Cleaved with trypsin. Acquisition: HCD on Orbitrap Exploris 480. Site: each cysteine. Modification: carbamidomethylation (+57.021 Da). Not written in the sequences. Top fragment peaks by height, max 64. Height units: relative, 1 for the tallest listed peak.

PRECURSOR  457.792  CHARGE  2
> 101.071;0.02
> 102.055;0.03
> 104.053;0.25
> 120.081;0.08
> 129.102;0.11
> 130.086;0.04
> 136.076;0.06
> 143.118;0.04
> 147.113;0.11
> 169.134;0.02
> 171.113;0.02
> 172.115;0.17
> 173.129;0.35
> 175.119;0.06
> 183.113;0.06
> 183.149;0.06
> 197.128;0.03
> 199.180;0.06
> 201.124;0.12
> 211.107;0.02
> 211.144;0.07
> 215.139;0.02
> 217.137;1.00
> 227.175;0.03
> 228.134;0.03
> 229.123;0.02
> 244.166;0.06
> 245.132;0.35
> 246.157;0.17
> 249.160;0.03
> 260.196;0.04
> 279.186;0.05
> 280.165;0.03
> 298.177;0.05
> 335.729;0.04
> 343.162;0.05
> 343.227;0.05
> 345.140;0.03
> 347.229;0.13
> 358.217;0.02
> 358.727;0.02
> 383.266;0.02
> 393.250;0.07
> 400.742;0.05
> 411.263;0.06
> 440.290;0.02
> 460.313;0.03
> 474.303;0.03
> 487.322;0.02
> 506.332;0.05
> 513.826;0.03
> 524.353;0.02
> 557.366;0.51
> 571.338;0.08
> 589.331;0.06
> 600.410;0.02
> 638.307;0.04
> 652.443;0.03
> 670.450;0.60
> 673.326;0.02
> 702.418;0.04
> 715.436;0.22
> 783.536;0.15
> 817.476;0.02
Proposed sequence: MILPISIK, firm, 99%
Formula: C43H79N9O10S; Calculated mass: 913.5671 Da; Matched intensity: 70%; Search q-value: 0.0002
Fragment annotation: imm M = 104.05, y1-H2O = 129.10, y1-NH3 = 130.09, y1 = 147.11, IS-CO internal = 173.13, IS-H2O internal = 183.11, LP-CO internal = 183.15, IL-CO internal = 199.18, IS internal = 201.12, LP internal = 211.14, a2 = 217.14, IL internal = 227.18, b2 = 245.13, y2 = 260.20, y5²⁺ = 279.19, PIS-H2O internal = 280.17, PIS internal = 298.18, y6²⁺ = 335.73, y3 = 347.23, b3 = 358.22, y7-H2O²⁺ = 383.27, LPIS internal = 411.26, y4 = 460.31, y5 = 557.37, y6-H2O = 652.44, y6 = 670.45, y7 = 783.54